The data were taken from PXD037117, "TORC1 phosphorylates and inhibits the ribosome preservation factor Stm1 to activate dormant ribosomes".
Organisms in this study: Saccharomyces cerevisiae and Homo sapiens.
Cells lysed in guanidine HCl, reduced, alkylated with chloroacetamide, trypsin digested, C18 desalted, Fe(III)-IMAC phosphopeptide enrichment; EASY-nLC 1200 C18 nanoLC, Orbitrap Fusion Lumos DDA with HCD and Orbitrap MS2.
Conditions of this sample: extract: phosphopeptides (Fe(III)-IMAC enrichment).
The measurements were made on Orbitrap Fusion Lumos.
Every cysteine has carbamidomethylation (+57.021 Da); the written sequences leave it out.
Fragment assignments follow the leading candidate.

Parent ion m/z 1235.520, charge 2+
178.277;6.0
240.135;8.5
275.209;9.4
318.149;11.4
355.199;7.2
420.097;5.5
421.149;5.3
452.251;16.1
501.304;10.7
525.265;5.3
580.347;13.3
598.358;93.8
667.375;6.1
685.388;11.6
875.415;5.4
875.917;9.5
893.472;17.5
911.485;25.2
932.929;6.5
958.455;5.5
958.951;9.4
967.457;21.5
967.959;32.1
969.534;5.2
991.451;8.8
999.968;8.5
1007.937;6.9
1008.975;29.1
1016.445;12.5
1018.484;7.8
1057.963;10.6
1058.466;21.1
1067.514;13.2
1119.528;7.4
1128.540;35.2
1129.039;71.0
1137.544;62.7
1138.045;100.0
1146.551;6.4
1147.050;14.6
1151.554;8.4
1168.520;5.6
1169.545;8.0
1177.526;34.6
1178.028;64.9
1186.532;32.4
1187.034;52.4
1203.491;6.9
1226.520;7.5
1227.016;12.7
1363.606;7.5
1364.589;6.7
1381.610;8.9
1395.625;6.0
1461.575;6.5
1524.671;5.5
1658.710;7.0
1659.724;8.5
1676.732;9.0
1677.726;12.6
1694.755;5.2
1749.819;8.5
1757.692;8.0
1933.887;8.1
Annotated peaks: b2-H2O 240.135, y2 275.209, int(PKE) 355.199, b3-H2O 421.149, int(PPEK) 452.251, y4 501.304, b5-H3PO4 525.265, y5-H2O 580.347, y5 598.358, y6-H3PO4 667.375, y15-H3PO4(2+) 875.415, y15-H3PO4(2+) 13C 875.917, y8-H3PO4 893.472, y17-H3PO4(2+) 967.457, y17-H3PO4(2+) 13C 967.959, y8 991.451, y17-NH3(2+) 1007.937, y17(2+) 1016.445, y18-H3PO4(2+) 1057.963, y18-H3PO4(2+) 13C 1058.466, y10-H3PO4 1151.554, precursor-H3PO4(2+) 1186.532, precursor-H3PO4(2+) 13C 1187.034, b10-H2O 1203.491, precursor-H2O(2+) 1226.520, precursor-NH3(2+) 1227.016, b12-H3PO4 1381.610, y12-H3PO4 1395.625, b12-H2O 1461.575, y13-H3PO4 1524.671, y15-H3PO4 1749.819
Likeliest peptide: EKT[+79.9663]PSPKEEDEEPES[+79.9663]PPEKK (confidence 99%)
Calculated mass: 2469.0237 Da
Share of listed intensity explained: 43%
Backbone bonds with an ion: 5 of 19
Observed mass: 2469.025 Da
Order taken from the database: E1-T3, P4-E12, P13-S15, P17-E18